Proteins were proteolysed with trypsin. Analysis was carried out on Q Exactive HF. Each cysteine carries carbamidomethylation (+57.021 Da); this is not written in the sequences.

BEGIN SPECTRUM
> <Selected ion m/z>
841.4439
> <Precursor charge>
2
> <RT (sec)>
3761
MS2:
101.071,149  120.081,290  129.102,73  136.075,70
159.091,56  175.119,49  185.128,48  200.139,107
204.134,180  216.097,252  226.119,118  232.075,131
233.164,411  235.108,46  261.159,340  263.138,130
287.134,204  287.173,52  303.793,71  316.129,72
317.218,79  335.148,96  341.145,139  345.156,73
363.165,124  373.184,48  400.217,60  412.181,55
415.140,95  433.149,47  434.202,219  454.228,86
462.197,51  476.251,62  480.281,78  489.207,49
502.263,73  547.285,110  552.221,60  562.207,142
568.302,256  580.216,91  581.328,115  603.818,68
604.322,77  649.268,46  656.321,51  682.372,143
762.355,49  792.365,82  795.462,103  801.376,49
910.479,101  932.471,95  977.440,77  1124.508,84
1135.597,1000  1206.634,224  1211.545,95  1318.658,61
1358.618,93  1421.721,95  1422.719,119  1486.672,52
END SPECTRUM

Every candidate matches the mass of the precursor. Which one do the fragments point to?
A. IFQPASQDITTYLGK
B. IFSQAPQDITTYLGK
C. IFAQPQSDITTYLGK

IFSQAPQDITTYLGK, option B. The counts of b and y ions that match are 9 for A, 15 for B and 9 for C.

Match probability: 0.99
Fragment assignments:
Q immonium: 101.071
F immonium: 120.081
y1-H2O: 129.102
Y immonium: 136.075
y2: 204.134
int(SQ): 216.097
int(PQ): 226.119
a2: 233.164
int(FS): 235.108
b2: 261.159
int(SQA): 287.134
y3: 317.218
int(PQD): 341.145
int(FSQ-H2O): 345.156
int(FSQ): 363.165
int(APQD): 412.181
int(FSQA): 434.202
int(PQDI): 454.228
b4: 476.251
y4: 480.281
b5: 547.285
y10++: 568.302
y5: 581.328
y11++: 603.818
y11++ isotope: 604.322
int(PQDITT): 656.321
y6: 682.372
y7: 795.462
y8: 910.479
y10: 1135.597
y11: 1206.634
y13: 1421.721
y13 isotope: 1422.719
Probable co-eluting peptide: VPQFSFSQLAGADCR [z=2] - y1 175.119, y2 335.148, y6 649.268, y7 762.355, y9 977.440, y10 1124.508, y11 1211.545, y12 1358.618, y13 1486.672